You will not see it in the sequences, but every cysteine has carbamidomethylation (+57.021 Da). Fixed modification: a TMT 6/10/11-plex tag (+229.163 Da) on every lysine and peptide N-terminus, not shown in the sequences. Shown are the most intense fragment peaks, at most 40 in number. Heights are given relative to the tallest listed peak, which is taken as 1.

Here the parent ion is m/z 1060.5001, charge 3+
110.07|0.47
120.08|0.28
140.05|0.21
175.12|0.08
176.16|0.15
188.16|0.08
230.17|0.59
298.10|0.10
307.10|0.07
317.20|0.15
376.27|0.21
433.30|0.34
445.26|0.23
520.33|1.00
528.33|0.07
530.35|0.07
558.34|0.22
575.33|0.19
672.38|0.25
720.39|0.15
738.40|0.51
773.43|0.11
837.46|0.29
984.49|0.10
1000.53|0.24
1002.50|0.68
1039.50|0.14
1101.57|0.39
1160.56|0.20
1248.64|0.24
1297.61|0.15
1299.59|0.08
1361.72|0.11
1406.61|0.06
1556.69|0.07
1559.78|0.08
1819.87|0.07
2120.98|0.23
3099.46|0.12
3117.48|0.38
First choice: SQLNTNDVFIM(ox)DSGDHCYVW(diox)SGK (0.90)
Molecular formula: C131[13C]8H209N33[15N]2O46S2; Calculated monoisotopic mass: 3178.4741 Da; Explained intensity: 79%; Bond coverage: 18 of 22; From protein: Gelsolin-like domain-containing protein (NEMVEDRAFT_v1g98719, A7RZ87); Position in protein: 305-327; Organism: Nematostella vectensis; Precursor neutral mass: 3178.478 Da; Order not fixed by the main ion series: N6-D7, M11-D12, S13-D15
Labelled peaks: y3+ 520.33, b7+ 1002.50, whole tag 230.17, y4+ 738.40, immonium H 110.07, b8+ 1101.57, y2+ 433.30, y5+ 837.46, immonium F 120.08, b4+ 672.38, y6+ 1000.53, b9+ 1248.64, b2+ 445.26, b3+ 558.34, y1+ 376.27, y7+ 1160.56, b1+ 317.20, y8+ 1297.61, y4-H2O+ 720.39, b10+ 1361.72, b5+ 773.43, int HC 298.10, b7-H2O+ 984.49, b12-CH4SO+ 1559.78, a3+ 530.35, y11+ 1556.69

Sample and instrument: The sample originates from Nematostella vectensis. The protein sample was treated with trypsin for digestion. Recorded on Q Exactive.